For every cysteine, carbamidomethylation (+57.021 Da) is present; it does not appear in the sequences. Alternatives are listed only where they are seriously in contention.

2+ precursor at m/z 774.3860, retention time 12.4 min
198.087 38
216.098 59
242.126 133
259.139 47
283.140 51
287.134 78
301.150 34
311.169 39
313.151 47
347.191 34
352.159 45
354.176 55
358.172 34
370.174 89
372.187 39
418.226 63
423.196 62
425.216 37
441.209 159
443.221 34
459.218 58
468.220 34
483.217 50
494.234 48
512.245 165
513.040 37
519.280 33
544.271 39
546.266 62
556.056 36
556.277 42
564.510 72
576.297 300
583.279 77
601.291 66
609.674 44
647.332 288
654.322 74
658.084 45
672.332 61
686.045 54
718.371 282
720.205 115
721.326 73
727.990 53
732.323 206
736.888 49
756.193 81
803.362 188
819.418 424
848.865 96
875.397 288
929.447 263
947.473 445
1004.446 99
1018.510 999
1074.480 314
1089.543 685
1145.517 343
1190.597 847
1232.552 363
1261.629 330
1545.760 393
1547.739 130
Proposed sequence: ASGAATAAQTAAGTAAEK
Certainty: 99%
PTMs: none
Calculated monoisotopic mass: 1546.7587 Da
Backbone bonds with an ion: 13 of 17
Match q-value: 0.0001
Protein: SMP-LTD domain-containing protein (CHLRE_01g044600v5, A0A2K3E7M7)
Taxon: Chlamydomonas reinhardtii
Order not fixed by the main ion series: A1-G3, A16-K18
Marked peaks: b3-H2O = 198.087; b3 = 216.098; a4 = 259.139; int(AQT-H2O) = 283.140; b4 = 287.134; int(AQT) = 301.150; y3 = 347.191; b5 = 358.172; int(TAAQ) = 372.187; y4 = 418.226; b6-H2O = 441.209; b6 = 459.218; b7-H2O = 512.245; y5 = 519.280; y6 = 576.297; b8-H2O = 583.279; b8 = 601.291; y7 = 647.332; y8 = 718.371; y9 = 819.418; y10 = 947.473; y11 = 1018.510; y12 = 1089.543; y13 = 1190.597; y14 = 1261.629

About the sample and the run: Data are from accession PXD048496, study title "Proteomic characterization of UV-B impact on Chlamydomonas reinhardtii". Sampled organism(s): Chlamydomonas reinhardtii. Experimental condition: material: cells, membrane-enriched pellet; treatment: UV-B; time: 16 h; medium: High Salt Medium. Proteins were cut into peptides with trypsin. Mass spectrometer used: Q Exactive HF.